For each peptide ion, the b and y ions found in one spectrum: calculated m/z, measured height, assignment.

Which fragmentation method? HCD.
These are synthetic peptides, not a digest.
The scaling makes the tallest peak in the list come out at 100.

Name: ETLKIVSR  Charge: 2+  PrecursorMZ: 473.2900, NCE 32
175.119 12 y1
231.098 14 b2
262.151 14 y2
293.184 6 b5^2
301.703 20 y5^2
358.245 13 y6^2
361.219 54 y3
408.769 16 y7^2
472.277 1 b4
474.303 100 y4
585.361 6 b5
602.398 62 y5
715.482 27 y6
816.530 2 y7

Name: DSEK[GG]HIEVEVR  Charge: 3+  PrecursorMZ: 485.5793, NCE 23
175.119 4 y1
203.066 27 b2
251.653 2 y4^2
274.187 35 y2
332.109 4 b3
356.156 12 b5^2
372.716 17 y6^2
403.230 15 y3
412.698 13 b6^2
441.246 29 y7^2
477.220 30 b7^2
502.298 43 y4
526.754 10 b8^2
562.315 81 y8^2
574.247 5 b4
591.275 22 b9^2
626.836 100 y9^2
631.341 50 y5
640.810 1 b10^2
670.352 28 y10^2
711.306 23 b5
744.425 12 y6
881.484 5 y7
953.432 4 b7
1052.501 2 b8

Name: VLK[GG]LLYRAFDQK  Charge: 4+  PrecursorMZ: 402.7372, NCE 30
147.113 46 y1
213.160 33 b2
228.152 12 b3^2
275.171 81 y2
390.198 9 y3
455.298 26 b3
464.238 74 y7^2
465.930 4 y10^3
503.624 6 y11^3
520.780 97 y8^2
537.267 8 y4
568.382 8 b4
577.322 100 y9^2
608.304 10 y5
698.391 18 y10^2
927.468 13 y7
1040.552 13 y8
1153.636 6 y9

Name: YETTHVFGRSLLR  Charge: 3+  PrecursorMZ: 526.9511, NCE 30
175.119 8 y1
293.113 15 b2
394.161 2 b3
424.759 6 y7^2
474.293 11 y8^2
542.822 21 y9^2
593.346 21 y10^2
643.870 100 y11^2
708.391 40 y12^2

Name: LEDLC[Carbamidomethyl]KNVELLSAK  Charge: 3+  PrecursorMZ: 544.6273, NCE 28
147.113 4 y1
218.150 4 y2
243.134 30 b2
305.182 12 y3
358.161 10 b3
418.266 9 y4
437.210 3 b7^2
471.245 2 b4
486.745 2 b8^2
501.303 3 y9^2
531.350 16 y5
551.266 2 b9^2
581.318 19 y10^2
631.276 4 b5
637.860 16 y11^2
660.393 20 y6
695.374 100 y12^2
759.895 44 y13^2
873.504 6 y8
972.482 2 b8
1001.599 4 y9
1101.525 1 b9
1161.630 2 y10

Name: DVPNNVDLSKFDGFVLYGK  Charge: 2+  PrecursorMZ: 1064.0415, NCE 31
147.113 7 y1
204.134 37 y2
367.198 57 y3
480.282 37 y4
540.241 37 b5
579.350 10 y5
639.310 7 b6
783.440 20 y7
851.446 7 y15^2
898.467 13 y8
956.994 100 y17^2
1006.528 13 y18^2
1045.535 13 y9
1260.662 20 y11
1488.773 13 y13

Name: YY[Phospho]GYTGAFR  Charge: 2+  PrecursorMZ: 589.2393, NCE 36
175.119 18 y1
322.187 6 y2
393.224 4 y3
407.100 26 b2
450.246 21 y4
464.122 19 b3
551.294 32 y5
714.357 11 y6
771.378 100 y7
1014.408 40 y8

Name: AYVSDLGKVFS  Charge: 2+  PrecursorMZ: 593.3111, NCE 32
106.050 6 y1
235.108 100 b2
253.118 15 y2
334.176 14 b3
352.187 3 y3
480.282 8 y4
536.235 4 b5
537.303 20 y5
649.319 5 b6
650.387 14 y6
706.341 6 b7
765.414 10 y7
834.436 13 b8
852.446 41 y8
933.504 24 b9
951.515 17 y9

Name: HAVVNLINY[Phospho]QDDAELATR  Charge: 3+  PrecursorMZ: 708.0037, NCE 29
175.119 9 y1
209.103 9 b2
261.145 3 b5^2
276.167 17 y2
308.172 12 b3
317.687 7 b6^2
347.204 29 y3
374.229 6 b7^2
407.240 14 b4
431.251 2 b8^2
460.288 27 y4
509.744 3 y9^2
521.283 45 b5
552.766 28 b9^2
589.330 22 y5
631.258 2 y10^2
634.367 100 b6
660.367 25 y6
688.280 17 y11^2
731.822 3 b12^2
744.822 4 y12^2
747.451 54 b7
767.340 2 b13^2
775.394 29 y7
861.494 20 b8
890.421 50 y8
1018.480 30 y9
1104.524 7 b9
1232.582 2 b10
1261.510 13 y10
1375.553 25 y11

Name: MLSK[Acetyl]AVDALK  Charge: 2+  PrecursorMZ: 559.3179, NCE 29
147.113 12 y1
245.132 31 b2
260.197 6 y2
331.234 11 y3
332.164 5 b3
393.740 6 y7^2
437.256 25 y8^2
446.261 15 y4
493.798 14 y9^2
545.329 16 y5
573.307 3 b5
616.366 41 y6
786.472 17 y7
873.504 100 y8
986.588 13 y9

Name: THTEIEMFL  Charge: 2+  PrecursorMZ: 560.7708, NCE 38
132.102 55 y1
239.114 82 b2
279.170 45 y2
340.162 30 b3
469.204 58 b4
582.288 40 b5
711.331 100 b6
842.371 19 b7

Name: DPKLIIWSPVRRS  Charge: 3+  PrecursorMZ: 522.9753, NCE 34
106.050 7 y1
213.087 2 b2
341.182 2 b3
351.206 2 y6^2
444.246 7 y7^2
454.266 2 b4
500.788 18 y8^2
557.330 45 y9^2
613.872 100 y10^2
614.373 60 y5
677.919 36 y11^2
726.446 3 y12^2

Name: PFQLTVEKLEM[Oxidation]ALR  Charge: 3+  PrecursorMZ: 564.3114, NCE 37
175.119 50 y1
245.128 91 b2
288.203 13 y2
359.240 27 y3
373.187 100 b3
438.752 31 y7^2
472.266 10 b8^2
486.271 21 b4
503.273 18 y8^2
506.276 36 y4
552.808 21 y9^2
587.319 5 b5
603.332 35 y10^2
635.318 71 y5
659.874 23 y11^2
686.387 9 b6
723.903 12 y12^2
748.402 77 y6
797.437 18 y13^2
876.497 49 y7
943.525 5 b8
1005.540 60 y8
1104.608 24 y9
1205.656 27 y10
1318.740 13 y11